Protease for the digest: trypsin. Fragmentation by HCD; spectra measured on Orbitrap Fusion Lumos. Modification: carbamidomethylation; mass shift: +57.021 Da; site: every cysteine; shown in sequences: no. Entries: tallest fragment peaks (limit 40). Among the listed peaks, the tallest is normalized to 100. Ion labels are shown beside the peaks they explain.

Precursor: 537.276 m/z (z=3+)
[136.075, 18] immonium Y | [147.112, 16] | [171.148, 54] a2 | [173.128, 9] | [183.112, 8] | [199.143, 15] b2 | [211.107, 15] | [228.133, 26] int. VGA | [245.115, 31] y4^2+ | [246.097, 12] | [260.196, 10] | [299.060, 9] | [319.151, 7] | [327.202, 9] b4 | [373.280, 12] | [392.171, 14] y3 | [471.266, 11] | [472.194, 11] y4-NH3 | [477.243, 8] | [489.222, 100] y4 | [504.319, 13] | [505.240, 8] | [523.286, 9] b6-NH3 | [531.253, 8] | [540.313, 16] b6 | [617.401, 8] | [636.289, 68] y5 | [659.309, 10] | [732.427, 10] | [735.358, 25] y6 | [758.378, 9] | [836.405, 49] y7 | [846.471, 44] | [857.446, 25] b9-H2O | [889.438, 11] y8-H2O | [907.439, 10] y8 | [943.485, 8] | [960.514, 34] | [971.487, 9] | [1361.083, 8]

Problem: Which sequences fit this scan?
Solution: VVGAVNYATVFPGCR
Certainty: firm, 99%

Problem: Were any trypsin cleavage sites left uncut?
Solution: No, none.

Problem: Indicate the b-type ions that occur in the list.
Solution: b2, b4 and b6.

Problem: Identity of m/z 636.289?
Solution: m/z 636.289 = y5; the last 5 residues (FPGCR), charge 1+.

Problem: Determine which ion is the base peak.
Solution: m/z 489.222 represents y4, namely the last 4 residues (PGCR), charge 1+.